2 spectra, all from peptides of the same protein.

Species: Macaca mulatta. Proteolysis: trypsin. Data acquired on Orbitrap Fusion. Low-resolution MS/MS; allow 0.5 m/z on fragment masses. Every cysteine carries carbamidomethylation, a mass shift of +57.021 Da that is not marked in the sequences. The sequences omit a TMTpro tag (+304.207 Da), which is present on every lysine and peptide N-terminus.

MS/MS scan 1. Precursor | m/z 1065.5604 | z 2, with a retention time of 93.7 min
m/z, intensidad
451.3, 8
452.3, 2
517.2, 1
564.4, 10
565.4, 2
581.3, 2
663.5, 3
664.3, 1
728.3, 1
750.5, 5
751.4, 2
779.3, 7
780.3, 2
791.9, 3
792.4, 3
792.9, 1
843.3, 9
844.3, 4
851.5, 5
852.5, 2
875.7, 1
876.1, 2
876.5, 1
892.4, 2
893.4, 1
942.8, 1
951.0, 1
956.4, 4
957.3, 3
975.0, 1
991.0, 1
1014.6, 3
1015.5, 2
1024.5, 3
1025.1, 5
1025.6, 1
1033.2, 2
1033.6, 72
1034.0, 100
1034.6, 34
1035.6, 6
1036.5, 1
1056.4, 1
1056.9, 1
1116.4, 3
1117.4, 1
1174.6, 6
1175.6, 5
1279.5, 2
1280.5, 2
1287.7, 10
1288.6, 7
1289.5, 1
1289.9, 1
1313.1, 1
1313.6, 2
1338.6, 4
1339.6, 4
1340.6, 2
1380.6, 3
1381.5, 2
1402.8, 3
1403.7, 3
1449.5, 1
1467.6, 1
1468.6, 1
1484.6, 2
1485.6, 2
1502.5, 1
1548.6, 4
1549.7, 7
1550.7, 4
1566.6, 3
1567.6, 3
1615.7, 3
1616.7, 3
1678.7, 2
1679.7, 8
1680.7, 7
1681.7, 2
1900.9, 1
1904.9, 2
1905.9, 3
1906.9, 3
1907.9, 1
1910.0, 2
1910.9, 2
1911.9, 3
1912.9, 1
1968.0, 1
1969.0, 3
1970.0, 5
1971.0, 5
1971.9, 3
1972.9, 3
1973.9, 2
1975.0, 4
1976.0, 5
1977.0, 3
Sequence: M(ox)EFDICYTSVLK - near certain
Identified fragments:
  451.3 y(1)
  564.4 y(2)
  663.5 y(3)
  750.5 y(4)
  851.5 y(5)
  1014.6 y(6)
  1174.6 y(7)
  1287.7 y(8)
  1402.8 y(9)
  843.3 b(4)
  956.4 b(5)
  1116.4 b(6)
  1279.5 b(7)
  1380.6 b(8)
  1467.6 b(9)
  1566.6 b(10)
  1679.7 b(11)
  1548.6 b(10)-H2O
  565.4 y(2) iso1
  664.3 y(3) iso1
  751.4 y(4) iso1
  844.3 b(4) iso1
  852.5 y(5) iso1
  957.3 b(5) iso1
  1015.5 y(6) iso1
  1117.4 b(6) iso1
  1175.6 y(7) iso1
  1280.5 b(7) iso1
  1288.6 y(8) iso1
  1381.5 b(8) iso1
  1468.6 b(9) iso1
  1567.6 b(10) iso1
  1680.7 b(11) iso1

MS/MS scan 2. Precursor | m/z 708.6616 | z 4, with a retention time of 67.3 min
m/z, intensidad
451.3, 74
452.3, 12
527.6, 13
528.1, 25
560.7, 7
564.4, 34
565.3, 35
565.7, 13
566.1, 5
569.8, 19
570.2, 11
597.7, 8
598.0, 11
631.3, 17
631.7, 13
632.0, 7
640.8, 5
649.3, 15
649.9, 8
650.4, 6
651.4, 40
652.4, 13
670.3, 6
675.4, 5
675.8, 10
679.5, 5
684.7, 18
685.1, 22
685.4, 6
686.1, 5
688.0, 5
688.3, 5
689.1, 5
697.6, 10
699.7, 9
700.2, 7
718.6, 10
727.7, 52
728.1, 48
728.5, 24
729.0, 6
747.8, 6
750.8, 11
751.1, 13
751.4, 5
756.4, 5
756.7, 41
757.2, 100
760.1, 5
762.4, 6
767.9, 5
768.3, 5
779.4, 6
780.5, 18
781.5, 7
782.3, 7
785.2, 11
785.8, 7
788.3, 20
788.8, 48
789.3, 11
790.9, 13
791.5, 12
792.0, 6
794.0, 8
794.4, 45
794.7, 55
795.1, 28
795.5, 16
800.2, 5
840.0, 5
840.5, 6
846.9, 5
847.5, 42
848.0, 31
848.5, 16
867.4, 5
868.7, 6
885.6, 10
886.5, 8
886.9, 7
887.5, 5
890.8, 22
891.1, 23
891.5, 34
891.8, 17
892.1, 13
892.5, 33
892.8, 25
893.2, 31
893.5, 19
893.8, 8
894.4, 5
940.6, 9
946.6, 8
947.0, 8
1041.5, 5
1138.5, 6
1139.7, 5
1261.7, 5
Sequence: RYAGLKPGELPTCESLK - near certain
Identified fragments:
  451.3 y(1)
  564.4 y(2)
  651.4 y(3)
  780.5 y(4)
  940.6 y(5)
  1041.5 y(6)
  1138.5 y(7)
  569.8 y(7)++
  767.9 y(11)++
  649.3 b(6)++
  790.9 b(9)++
  847.5 b(10)++
  565.7 b(10)+++
  598.0 b(11)+++
  947.0 b(12)++
  631.7 b(12)+++
  685.1 b(13)+++
  728.1 b(14)+++
  794.7 b(16)+++
  452.3 y(1) iso1
  652.4 y(3) iso1
  781.5 y(4) iso1
  1139.7 y(7) iso1

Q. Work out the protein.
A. Phosphoglycerate mutase (PGAM2, G7MLE5).

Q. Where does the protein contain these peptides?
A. MEFDICYTSVLK (50-61), RYAGLKPGELPTCESLK (141-157).

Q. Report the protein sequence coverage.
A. 29 of its 253 residues (11%).